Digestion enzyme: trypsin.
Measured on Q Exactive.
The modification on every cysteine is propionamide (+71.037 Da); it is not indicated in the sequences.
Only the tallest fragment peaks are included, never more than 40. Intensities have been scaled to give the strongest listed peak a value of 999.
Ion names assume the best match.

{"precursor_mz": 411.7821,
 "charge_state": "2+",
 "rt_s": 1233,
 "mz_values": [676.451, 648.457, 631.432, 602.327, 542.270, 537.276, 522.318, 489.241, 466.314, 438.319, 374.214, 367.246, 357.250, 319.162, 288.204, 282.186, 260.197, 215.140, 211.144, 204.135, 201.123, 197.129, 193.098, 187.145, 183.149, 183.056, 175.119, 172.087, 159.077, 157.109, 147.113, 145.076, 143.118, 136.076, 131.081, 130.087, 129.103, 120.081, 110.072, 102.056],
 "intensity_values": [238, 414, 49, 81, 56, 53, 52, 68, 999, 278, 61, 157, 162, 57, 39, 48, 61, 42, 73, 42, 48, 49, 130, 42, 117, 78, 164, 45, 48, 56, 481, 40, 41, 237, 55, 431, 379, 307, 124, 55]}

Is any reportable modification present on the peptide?
The answer is no.

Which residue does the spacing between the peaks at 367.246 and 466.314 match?
It works out to 99.068, which fits valine (V) (residue mass 99.068).

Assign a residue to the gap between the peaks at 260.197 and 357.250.
The spacing comes out at 97.053. That corresponds to proline (P), residue mass 97.053.

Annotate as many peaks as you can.
129.103 -> y1-H2O, 130.087 -> y1-NH3, 147.113 -> y1, 183.149 -> int. PL-CO, 197.129 -> int. VP, 211.144 -> int. PL, 260.197 -> y2, 282.186 -> b5^2+, 357.250 -> y3, 367.246 -> b3, 438.319 -> a4, 466.314 -> b4, 648.457 -> a6, 676.451 -> b6

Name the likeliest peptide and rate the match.
RPLVPLK - confident

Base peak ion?
Ion: b4. m/z: 466.314. Corresponds to the first 4 residues (RPLV), charge 1+.

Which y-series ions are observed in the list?
y1, y2 and y3.

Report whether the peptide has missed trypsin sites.
The peptide contains none.